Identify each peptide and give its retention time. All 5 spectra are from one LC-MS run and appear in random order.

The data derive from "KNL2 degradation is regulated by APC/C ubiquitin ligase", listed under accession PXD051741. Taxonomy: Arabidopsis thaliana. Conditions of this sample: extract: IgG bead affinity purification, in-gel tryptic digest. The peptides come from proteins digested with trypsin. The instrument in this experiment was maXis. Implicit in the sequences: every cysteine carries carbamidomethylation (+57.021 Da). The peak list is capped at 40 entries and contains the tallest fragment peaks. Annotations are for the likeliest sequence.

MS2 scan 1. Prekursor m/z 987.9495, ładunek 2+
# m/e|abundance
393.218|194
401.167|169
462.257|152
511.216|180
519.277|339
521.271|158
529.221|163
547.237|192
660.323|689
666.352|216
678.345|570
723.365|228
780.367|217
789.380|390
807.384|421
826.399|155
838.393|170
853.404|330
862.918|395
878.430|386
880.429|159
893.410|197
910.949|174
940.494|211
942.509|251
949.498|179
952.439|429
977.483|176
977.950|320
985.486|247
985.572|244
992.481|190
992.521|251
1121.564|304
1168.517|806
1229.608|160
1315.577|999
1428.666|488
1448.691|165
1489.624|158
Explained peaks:
y4	462.257
y5	519.277
y6	666.352
y7	723.365
y8	838.393
y9	952.439
y11	1168.517
y12	1315.577
y13	1428.666
b5	547.237
b6	660.323
b7	807.384
b4-H2O	401.167
b5-H2O	529.221
b7-H2O	789.380
Sequence: DTTTQLFSENN(deam)GFGSIDK [confident]
Eluted at 48.5 min

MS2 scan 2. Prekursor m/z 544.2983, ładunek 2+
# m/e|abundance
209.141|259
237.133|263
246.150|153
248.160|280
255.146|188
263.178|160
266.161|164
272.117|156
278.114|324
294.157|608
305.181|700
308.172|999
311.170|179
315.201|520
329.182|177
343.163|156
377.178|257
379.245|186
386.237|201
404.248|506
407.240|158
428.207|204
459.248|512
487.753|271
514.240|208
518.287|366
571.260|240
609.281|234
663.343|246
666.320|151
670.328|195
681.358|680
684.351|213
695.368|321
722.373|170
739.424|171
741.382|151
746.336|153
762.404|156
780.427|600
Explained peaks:
y2	248.160
y3	305.181
y4	404.248
y5	518.287
y6	681.358
y7	780.427
y8^2+	459.248
y9^2+	487.753
b3	308.172
b4	407.240
b6	684.351
y4-H2O	386.237
y6-H2O	663.343
y7-H2O	762.404
a4	379.245
HV-CO internal	209.141
HV internal	237.133
YN internal	278.114
GHV internal	294.157
HVYN internal	514.240
Sequence: IGHVYNVGTK [confident]
Eluted at 23.8 min

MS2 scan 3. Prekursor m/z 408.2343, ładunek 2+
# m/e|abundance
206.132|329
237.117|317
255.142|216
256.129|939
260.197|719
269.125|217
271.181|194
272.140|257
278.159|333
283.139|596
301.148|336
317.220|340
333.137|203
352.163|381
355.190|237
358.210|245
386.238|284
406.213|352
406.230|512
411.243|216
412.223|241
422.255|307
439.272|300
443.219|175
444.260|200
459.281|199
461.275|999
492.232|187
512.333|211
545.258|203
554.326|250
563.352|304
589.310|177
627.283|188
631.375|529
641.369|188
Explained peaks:
y2	260.197
y3	317.220
y5	461.275
y7	631.375
b3	256.129
b5	412.223
y4-H2O	386.238
Sequence: SPAVGSGIK [confident]
Eluted at 36.2 min

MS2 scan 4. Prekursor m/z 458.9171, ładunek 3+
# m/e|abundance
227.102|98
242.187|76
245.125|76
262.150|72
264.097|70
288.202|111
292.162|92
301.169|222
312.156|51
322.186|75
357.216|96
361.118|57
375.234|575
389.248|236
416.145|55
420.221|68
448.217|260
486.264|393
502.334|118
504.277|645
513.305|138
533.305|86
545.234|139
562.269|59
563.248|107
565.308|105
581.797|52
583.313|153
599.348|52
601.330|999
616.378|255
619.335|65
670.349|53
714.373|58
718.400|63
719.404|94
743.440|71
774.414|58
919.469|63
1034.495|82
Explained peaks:
y2	262.150
y3	375.234
y4	504.277
y5	601.330
y5^2+	301.169
y8	919.469
y9	1034.495
y10^2+	581.797
b5	513.305
b7	774.414
y2-NH3	245.125
y4-H2O	486.264
y5-H2O	583.313
y5-H2O^2+	292.162
PE internal	227.102
LK internal	242.187
KN(deam)GF internal	448.217
Sequence: VLKN(deam)GFNPEISR [confident]
Eluted at 29.9 min

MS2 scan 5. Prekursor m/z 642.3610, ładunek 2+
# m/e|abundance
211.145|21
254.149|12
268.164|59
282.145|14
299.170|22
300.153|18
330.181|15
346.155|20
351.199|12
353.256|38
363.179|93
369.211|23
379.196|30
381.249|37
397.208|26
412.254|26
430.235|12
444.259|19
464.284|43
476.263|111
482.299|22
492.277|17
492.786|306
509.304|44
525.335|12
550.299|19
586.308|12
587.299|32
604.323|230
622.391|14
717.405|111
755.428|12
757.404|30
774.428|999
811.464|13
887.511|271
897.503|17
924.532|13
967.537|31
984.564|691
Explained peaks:
y3	363.179
y4	476.263
y5	604.323
y6	717.405
y7	774.428
y8	887.511
y8^2+	444.259
y9	984.564
y9^2+	492.786
b3	300.153
b4	397.208
y3-NH3	346.155
y5-NH3	587.299
y7-NH3	757.404
y9-NH3	967.537
b3-H2O	282.145
b4-H2O	379.196
b5-H2O	492.277
a4	369.211
LP internal	211.145
GLP internal	268.164
GLQ internal	299.170
GLPI internal	381.249
IGLQ internal	412.254
PIGLQ internal	509.304
PIGLQI internal	622.391
Sequence: EGLPIGLQIMGR [confident]
Eluted at 46.8 min